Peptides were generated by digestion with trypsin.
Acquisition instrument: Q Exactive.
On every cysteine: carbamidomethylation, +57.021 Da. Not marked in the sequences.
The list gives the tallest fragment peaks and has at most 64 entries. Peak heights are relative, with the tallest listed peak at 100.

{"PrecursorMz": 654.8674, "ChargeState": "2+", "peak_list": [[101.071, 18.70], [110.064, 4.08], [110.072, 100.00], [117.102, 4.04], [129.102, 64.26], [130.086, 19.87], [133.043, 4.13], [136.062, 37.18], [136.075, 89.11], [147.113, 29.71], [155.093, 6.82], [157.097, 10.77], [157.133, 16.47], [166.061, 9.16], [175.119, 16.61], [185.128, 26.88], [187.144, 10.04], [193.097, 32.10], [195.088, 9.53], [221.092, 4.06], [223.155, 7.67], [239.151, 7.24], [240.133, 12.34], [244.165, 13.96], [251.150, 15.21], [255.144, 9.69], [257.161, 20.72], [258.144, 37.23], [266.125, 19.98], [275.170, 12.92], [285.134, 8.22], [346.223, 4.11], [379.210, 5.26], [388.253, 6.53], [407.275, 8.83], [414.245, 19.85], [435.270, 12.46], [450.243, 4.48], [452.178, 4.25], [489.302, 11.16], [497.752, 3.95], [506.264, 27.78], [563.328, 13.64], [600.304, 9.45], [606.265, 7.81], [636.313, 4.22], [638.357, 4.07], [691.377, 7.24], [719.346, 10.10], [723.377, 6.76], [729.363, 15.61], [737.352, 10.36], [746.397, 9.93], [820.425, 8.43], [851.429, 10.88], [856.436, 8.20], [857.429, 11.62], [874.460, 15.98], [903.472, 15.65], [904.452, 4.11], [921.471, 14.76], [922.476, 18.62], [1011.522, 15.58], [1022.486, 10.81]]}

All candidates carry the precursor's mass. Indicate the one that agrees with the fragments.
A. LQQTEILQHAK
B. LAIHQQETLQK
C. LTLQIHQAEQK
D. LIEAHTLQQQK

Choose B, LAIHQQETLQK.

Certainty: 0.99
Fragment ions: 101.071: imm Q; 110.072: imm H; 129.102: y1-18; 130.086: y1-17; 147.113: y1; 157.133: a2; 185.128: b2; 223.155: IH-28 internal; 251.150: IH internal; 257.161: y2-18; 258.144: y2-17; 266.125: HQ internal; 275.170: y2; 379.210: IHQ internal; 388.253: y3; 407.275: a4; 435.270: b4; 450.243: AIHQ internal; 489.302: y4; 497.752: y8-17^2; 506.264: y8^2; 563.328: b5; 691.377: b6; 746.397: y6; 820.425: b7; 856.436: y7-18; 857.429: y7-17; 874.460: y7; 903.472: b8-18; 904.452: b8-17; 921.471: b8; 1011.522: y8